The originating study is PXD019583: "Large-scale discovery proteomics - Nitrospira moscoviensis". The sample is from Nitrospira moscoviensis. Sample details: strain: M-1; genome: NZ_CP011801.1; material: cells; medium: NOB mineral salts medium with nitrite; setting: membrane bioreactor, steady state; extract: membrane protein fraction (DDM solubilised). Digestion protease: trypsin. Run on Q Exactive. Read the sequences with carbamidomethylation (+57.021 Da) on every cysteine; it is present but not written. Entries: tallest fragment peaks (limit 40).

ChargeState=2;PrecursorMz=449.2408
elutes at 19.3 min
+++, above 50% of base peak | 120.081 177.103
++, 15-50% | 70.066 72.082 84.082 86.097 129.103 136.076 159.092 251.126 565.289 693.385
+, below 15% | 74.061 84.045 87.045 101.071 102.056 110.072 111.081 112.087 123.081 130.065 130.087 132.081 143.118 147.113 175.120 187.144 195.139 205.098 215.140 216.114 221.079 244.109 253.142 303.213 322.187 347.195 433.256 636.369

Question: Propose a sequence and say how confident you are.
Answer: GFGWFRK [fairly high, 95%]

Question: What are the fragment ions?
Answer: [(147.113, "y1"), (303.213, "y2"), (636.369, "y4"), (693.385, "y5"), (347.195, "y5++"), (205.098, "b2"), (129.103, "y1-H2O"), (130.087, "y1-NH3"), (433.256, "y3-NH3"), (244.109, "b3-H2O"), (177.103, "a2"), (84.082, "immonium K-NH3"), (112.087, "immonium R-NH3"), (120.081, "immonium F"), (159.092, "immonium W")]